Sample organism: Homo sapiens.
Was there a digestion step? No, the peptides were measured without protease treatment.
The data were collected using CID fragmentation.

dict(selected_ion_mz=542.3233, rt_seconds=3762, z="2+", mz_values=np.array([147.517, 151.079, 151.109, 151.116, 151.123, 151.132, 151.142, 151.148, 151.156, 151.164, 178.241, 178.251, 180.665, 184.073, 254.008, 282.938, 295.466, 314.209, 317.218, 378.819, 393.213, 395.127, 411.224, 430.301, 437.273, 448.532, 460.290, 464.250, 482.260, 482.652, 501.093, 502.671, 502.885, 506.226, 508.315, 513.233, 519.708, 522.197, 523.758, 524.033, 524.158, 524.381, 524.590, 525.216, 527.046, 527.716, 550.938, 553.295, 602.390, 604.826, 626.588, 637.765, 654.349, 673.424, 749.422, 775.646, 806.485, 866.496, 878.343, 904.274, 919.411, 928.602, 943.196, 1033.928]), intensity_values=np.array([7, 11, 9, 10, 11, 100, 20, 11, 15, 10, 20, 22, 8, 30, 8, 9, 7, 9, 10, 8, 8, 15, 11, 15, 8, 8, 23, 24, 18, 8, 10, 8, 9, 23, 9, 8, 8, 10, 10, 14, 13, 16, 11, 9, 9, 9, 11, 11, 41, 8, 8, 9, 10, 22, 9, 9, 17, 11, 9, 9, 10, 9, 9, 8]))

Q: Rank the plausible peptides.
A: [-17.0265]-QVLSAATIVAK
P(correct): 99%

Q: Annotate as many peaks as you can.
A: internal TIV 314.209, y3 317.218, b4-18 393.213, b4 411.224, y4 430.301, y9(2+) 437.273, b5-18 464.250, b5 482.260, b6 553.295, y6 602.390, b7 654.349, y7 673.424, b8-18 749.422, b9 866.496